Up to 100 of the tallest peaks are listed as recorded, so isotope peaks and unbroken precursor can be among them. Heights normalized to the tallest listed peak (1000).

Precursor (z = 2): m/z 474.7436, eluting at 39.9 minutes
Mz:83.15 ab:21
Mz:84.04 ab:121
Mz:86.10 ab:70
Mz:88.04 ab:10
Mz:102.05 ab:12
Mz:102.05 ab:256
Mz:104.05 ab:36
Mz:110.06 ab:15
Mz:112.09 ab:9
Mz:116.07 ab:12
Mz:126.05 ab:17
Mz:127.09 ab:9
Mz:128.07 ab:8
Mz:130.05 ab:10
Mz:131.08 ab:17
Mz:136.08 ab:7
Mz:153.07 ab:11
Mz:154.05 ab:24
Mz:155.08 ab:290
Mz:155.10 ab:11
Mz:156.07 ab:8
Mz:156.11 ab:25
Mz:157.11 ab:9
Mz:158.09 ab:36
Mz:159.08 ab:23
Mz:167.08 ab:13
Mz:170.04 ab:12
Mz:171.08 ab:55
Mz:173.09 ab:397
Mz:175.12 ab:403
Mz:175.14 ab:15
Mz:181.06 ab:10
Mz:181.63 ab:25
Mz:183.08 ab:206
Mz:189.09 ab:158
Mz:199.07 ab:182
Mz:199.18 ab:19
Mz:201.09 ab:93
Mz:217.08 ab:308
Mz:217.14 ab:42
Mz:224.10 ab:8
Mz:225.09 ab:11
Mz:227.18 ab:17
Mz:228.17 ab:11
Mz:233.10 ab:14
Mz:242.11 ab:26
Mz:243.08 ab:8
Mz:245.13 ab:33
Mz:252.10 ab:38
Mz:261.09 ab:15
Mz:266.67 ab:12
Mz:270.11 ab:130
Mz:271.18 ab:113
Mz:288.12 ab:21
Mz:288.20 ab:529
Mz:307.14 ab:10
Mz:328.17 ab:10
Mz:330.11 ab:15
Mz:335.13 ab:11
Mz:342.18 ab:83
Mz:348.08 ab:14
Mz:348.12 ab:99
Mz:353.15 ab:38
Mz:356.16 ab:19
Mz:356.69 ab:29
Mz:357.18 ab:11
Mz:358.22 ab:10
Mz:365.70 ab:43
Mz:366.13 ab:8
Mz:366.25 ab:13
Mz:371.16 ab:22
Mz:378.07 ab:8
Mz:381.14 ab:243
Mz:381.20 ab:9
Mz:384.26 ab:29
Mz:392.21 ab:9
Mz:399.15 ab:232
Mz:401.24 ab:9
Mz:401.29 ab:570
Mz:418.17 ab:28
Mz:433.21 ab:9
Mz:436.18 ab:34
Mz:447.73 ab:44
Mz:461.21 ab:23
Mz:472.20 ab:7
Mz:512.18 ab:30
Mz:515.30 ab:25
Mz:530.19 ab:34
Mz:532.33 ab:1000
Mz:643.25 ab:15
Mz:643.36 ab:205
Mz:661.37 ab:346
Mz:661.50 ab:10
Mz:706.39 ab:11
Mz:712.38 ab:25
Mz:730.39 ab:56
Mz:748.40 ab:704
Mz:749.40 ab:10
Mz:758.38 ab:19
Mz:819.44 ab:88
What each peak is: 175.12 = y1; 288.20 = y2; 401.29 = y3; 532.33 = y4; 266.67 = y4(2+); 661.37 = y5; 748.40 = y6; 819.44 = y7; 201.09 = b2; 288.12 = b3; 157.11 = y1-18; 158.09 = y1-17; 271.18 = y2-17; 384.26 = y3-17; 515.30 = y4-17; 643.36 = y5-18; 730.39 = y6-18; 365.70 = y6-18(2+); 183.08 = b2-18; 270.11 = b3-18; 399.15 = b4-18; 530.19 = b5-18; 102.05 = a1; 173.09 = a2; 131.08 = internal-AS-28; 159.08 = internal-AS; 189.09 = internal-SE-28; 199.07 = internal-SE-18; 199.18 = internal-IL-28; 217.08 = internal-SE; 217.14 = internal-MI-28; 227.18 = internal-IL; 233.10 = internal-EM-28; 243.08 = internal-EM-18; 245.13 = internal-MI; 261.09 = internal-EM; 330.11 = internal-SEM-18; 348.12 = internal-SEM; 358.22 = internal-MIL; 461.21 = internal-SEMI; 84.04 = imm. E-18; 86.10 = imm. L/I; 104.05 = imm. M; 112.09 = imm. R-17; 749.40 = y6 M+1
Possible peptides: {"EASEMILR": "confident, 99%"}
Formula: C39H69N11O14S | Monoisotopic mass: 947.4746 Da | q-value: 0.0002 | Source protein: T-complex protein 1 subunit beta (CCT2, Q940P8) | Precursor neutral mass: 947.473 Da

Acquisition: The origin of the sample is Arabidopsis thaliana. The sample: genotype: DCS2 overexpression (YFP tag); treatment: immunoprecipitation bait DCS2 (YFP tag). Proteolytic enzyme: trypsin. MS/MS on Orbitrap Fusion, fragmentation by HCD.